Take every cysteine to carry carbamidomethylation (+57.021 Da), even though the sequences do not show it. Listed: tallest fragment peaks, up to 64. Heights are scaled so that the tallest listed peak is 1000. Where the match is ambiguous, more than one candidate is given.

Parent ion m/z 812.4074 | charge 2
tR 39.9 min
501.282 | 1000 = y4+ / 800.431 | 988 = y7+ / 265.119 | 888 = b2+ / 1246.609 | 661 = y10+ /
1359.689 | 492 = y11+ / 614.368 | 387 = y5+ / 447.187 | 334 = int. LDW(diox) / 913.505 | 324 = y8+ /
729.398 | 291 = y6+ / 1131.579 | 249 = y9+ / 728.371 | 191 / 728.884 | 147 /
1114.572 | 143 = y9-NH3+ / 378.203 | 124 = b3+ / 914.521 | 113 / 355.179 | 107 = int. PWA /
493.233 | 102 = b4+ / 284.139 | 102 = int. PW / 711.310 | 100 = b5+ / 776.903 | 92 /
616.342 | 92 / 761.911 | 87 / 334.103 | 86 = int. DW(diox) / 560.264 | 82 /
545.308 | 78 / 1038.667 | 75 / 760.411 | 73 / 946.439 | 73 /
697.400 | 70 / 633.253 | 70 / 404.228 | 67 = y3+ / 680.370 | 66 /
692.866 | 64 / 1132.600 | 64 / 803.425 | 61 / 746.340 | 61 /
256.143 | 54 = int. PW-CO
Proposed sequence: TYLDW(diox)IADLPWAK
Conf.: good, 90%
Elemental formula: C78H110N16O22; Mass error: +1.3 ppm; Share of listed intensity explained: 81%; Backbone bonds with an ion: 9 of 12; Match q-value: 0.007; Precursor neutral mass: 1622.800 Da; Order not shown by the fragments: T1-Y2, W11-K13

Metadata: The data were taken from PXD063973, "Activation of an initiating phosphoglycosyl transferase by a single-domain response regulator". Species: Myxococcus xanthus DK 1622. The protein sample was treated with trypsin for digestion. Recorded with HCD fragmentation (instrument: Orbitrap Exploris 480).